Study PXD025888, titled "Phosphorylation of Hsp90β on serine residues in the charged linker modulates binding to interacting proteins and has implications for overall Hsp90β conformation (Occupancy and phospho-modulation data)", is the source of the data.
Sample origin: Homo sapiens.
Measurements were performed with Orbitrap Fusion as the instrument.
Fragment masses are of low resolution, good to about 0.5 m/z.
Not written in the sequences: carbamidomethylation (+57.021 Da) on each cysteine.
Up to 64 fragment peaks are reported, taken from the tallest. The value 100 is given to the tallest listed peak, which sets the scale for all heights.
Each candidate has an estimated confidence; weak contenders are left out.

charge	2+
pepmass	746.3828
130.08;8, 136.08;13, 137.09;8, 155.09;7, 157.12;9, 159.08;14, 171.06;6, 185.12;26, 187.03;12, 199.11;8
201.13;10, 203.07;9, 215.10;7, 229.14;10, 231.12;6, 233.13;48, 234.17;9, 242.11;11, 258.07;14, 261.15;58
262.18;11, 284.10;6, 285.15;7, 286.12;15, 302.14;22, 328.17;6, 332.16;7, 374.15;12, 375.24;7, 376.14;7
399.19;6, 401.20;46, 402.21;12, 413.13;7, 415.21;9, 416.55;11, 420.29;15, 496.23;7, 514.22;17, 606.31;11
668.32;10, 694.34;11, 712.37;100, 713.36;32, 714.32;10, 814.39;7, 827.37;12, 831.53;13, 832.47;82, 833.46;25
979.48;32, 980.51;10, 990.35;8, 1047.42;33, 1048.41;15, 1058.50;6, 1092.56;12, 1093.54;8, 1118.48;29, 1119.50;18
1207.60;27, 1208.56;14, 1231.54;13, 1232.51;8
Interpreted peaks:
mz,ion
712.37,y6
261.15,b2
233.13,a2
1047.42,y9
713.36,y6 isotope
1118.48,y10
185.12,y1
1119.50,y10 isotope
514.22,y4
1048.41,y9 isotope
1231.54,y11
136.08,immonium Y
827.37,y7
374.15,b3
694.34,y6-H2O
990.35,y8
1232.51,y11 isotope
496.23,y4-H2O
399.19,y3-H2O
1058.50,b10-NH3
Peptide: LFLAGYDPTPTMR(+10.01)
Confidence: 99%
Also possible: none close
Elemental formula: C62[13C]6H104N12[15N]4O19S; Error: +2.9 ppm; Matched intensity: 44%; Neutral mass: 1490.751 Da